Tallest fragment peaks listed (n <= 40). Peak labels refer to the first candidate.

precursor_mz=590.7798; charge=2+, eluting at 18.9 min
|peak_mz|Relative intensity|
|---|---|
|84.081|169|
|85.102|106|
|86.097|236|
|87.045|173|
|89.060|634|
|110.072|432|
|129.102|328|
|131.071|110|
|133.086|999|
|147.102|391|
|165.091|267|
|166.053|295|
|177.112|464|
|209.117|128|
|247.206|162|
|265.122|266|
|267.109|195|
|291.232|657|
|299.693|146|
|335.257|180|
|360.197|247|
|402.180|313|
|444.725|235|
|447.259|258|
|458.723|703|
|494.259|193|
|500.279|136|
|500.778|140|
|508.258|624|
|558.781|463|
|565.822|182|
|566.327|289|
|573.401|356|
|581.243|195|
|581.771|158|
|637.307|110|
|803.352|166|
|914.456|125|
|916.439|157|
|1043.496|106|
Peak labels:
166.053  y_1
265.122  y_2
914.456  y_7
1043.496  y_8
267.109  b_2
803.352  b_6
402.180  b_6^2+
916.439  b_7
458.723  b_7^2+
508.258  b_8^2+
360.197  y_3-H2O
558.781  prec-CH4SO^2+
581.771  prec-H2O^2+
86.097  Imm-L/I
110.072  Imm-H
Interpretation: HENREHLVM(ox) [confident]
Monoisotopic mass: 1179.5455 Da
Share of listed intensity explained: 39%
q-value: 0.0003
Protein's organism: Homo sapiens
Precursor neutral mass: 1179.545 Da
Stretches of unproven order: N3-H6

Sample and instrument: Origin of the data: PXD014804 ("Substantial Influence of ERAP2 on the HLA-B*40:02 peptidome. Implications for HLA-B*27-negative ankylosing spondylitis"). The origin of the sample is Homo sapiens. Recorded for this sample: strain: HMy2.C1R transfected with HLA-B*40:02; material: B lymphoblastoid cells; extract: HLA class I-bound peptides (W6/32 immunoaffinity, acid elution). Undigested sample; no protease applied. The measurements used Q Exactive as the mass spectrometer and HCD for fragmentation.